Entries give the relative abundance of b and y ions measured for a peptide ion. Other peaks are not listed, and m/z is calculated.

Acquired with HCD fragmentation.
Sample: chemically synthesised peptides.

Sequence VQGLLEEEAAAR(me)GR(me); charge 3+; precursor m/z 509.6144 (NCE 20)
228.134;180 (b2)
285.156;30 (b3)
398.240;20 (b4)
444.238;20 (y8++)
508.760;60 (y9++)
565.302;150 (y10++)
621.844;40 (y11++)
650.354;999 (y12++)
714.384;80 (y13++)

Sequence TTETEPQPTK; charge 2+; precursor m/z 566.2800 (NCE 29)
147.113;70 (y1)
203.103;559 (b2)
248.160;30 (y2)
285.666;40 (y5++)
332.145;80 (b3)
345.213;609 (y3)
433.193;50 (b4)
473.272;20 (y4)
515.756;30 (y9++)
562.235;40 (b5)
570.325;889 (y5)
699.367;170 (y6)
787.347;20 (b7)
800.415;689 (y7)
929.457;999 (y8)
1030.505;70 (y9)

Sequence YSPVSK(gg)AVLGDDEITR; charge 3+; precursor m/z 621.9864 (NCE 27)
175.119;30 (y1)
251.103;250 (b2)
276.167;50 (y2)
348.155;10 (b3)
389.251;60 (y3)
447.224;30 (b4)
459.730;150 (y8++)
518.293;80 (y4)
616.320;20 (b11++)
633.320;160 (y5)
665.852;30 (y11++)
709.368;200 (y12++)
748.347;190 (y6)
758.902;60 (y13++)
776.394;30 (b6)
805.369;999 (y7)
807.428;779 (y14++)
847.431;70 (b7)
850.944;80 (y15++)
918.453;529 (y8)
946.499;110 (b8)
1017.521;120 (y9)
1088.558;100 (y10)
1417.728;20 (y12)

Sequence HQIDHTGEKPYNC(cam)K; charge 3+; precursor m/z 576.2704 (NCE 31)
147.113;136 (y1)
266.125;419 (b2)
307.143;234 (y2)
316.151;247 (b5++)
341.155;86 (y5++)
366.675;259 (b6++)
379.209;74 (b3)
395.186;86 (b7++)
405.202;86 (y6++)
421.186;123 (y3)
459.707;259 (b8++)
494.236;345 (b4)
498.234;86 (y8++)
523.754;382 (b9++)
548.758;259 (y9++)
572.281;25 (b10++)
584.250;74 (y4)
617.288;407 (y10++)
631.295;234 (b5)
653.812;49 (b11++)
674.801;123 (y11++)
681.302;999 (y5)
710.834;86 (b12++)
731.343;629 (y12++)
732.342;173 (b6)
789.364;25 (b7)
790.849;148 (b13++)
795.372;493 (y13++)
809.397;173 (y6)
918.406;136 (b8)
938.440;49 (y7)
995.461;308 (y8)
1096.509;123 (y9)

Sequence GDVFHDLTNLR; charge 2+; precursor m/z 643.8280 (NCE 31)
173.056;30 (b2)
175.119;130 (y1)
272.124;330 (b3)
288.203;40 (y2)
402.246;60 (y3)
419.193;20 (b4)
434.735;999 (y7++)
503.294;180 (y4)
508.270;410 (y8++)
556.251;110 (b5)
557.804;210 (y9++)
615.317;40 (y10++)
616.378;430 (y5)
671.278;100 (b6)
731.405;849 (y6)
784.362;30 (b7)
868.464;629 (y7)
885.410;20 (b8)
999.453;20 (b9)
1015.532;210 (y8)
1114.600;10 (y9)

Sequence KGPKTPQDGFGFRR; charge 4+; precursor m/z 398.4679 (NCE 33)
175.119;579 (y1)
186.124;57 (b2)
256.663;11 (b5++)
268.159;23 (y4++)
283.176;182 (b3)
305.190;23 (b6++)
331.220;23 (y2)
341.693;34 (y5++)
360.518;272 (y9+++)
369.219;11 (b7++)
370.204;931 (y6++)
394.200;114 (y10+++)
411.271;57 (b4)
427.717;409 (y7++)
436.898;23 (y11+++)
469.249;57 (y12+++)
488.257;227 (y13+++)
491.746;318 (y8++)
512.319;23 (b5)
535.310;34 (y4)
540.273;999 (y9++)
590.797;341 (y10++)
654.844;148 (y11++)
739.400;68 (y6)
854.427;11 (y7)

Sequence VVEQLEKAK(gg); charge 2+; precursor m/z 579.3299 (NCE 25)
199.144;699 (b2)
261.156;300 (y1)
328.187;270 (b3)
332.193;200 (y2)
415.740;80 (y6++)
456.245;210 (b4)
460.288;330 (y3)
480.261;669 (y7++)
529.796;260 (y8++)
569.329;220 (b5)
589.330;809 (y4)
698.372;110 (b6)
702.414;649 (y5)
826.467;60 (b7)
830.473;450 (y6)
897.504;180 (b8)
959.516;999 (y7)
1058.584;50 (y8)

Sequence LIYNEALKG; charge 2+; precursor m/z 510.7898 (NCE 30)
204.134;130 (y2)
227.175;280 (b2)
317.218;70 (y3)
388.255;60 (y4)
390.239;10 (b3)
397.706;40 (y7++)
454.248;20 (y8++)
517.298;50 (y5)
631.341;150 (y6)
704.361;30 (b6)
794.404;999 (y7)
907.488;120 (y8)

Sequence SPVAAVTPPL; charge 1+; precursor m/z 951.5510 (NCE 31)
185.092;20 (b2)
229.155;220 (y2)
284.160;130 (b3)
326.207;999 (y3)
355.198;240 (b4)
426.235;539 (b5)
427.255;150 (y4)
525.303;340 (b6)
626.351;250 (b7)
723.404;40 (b8)

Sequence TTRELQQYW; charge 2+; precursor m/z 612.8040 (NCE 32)
203.103;30 (b2)
205.097;569 (y1)
301.169;20 (b5++)
359.204;60 (b3)
365.198;140 (b6++)
368.160;310 (y2)
429.227;80 (b7++)
488.246;160 (b4)
510.759;50 (b8++)
601.330;270 (b5)
729.389;649 (b6)
857.448;999 (b7)
1020.511;380 (b8)
1022.505;30 (y7)

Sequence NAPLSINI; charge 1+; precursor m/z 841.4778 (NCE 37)
132.102;20 (y1)
186.087;280 (b2)
246.145;330 (y2)
283.140;999 (b3)
359.229;30 (y3)
396.224;80 (b4)
483.256;70 (b5)
596.340;30 (b6)
656.398;80 (y6)

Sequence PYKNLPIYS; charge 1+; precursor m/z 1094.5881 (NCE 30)
261.123;230 (b2)
269.113;80 (y2)
389.218;350 (b3)
479.250;360 (y4)
503.261;579 (b4)
592.334;100 (y5)
616.345;999 (b5)
713.398;110 (b6)
826.482;120 (b7)
834.472;70 (y7)
989.545;160 (b8)

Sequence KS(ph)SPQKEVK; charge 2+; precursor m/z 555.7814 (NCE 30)
147.113;793 (y1)
246.181;999 (y2)
296.101;206 (b2)
375.224;206 (y3)
408.235;118 (y7++)
433.194;206 (b7++)
482.729;118 (b8++)
728.430;382 (y6)
815.462;881 (y7)
964.450;147 (b8)
982.461;294 (y8)

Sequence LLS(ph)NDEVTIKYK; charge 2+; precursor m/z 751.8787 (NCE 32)
147.113;360 (y1)
227.175;320 (b2)
310.176;999 (y2)
394.174;110 (b3)
438.271;859 (y3)
498.274;40 (y8++)
551.355;310 (y4)
555.295;50 (y9++)
623.244;110 (b5)
638.795;60 (y10++)
652.403;849 (y5)
751.471;529 (y6)
880.514;490 (y7)
995.541;370 (y8)
1109.584;290 (y9)
1276.582;230 (y10)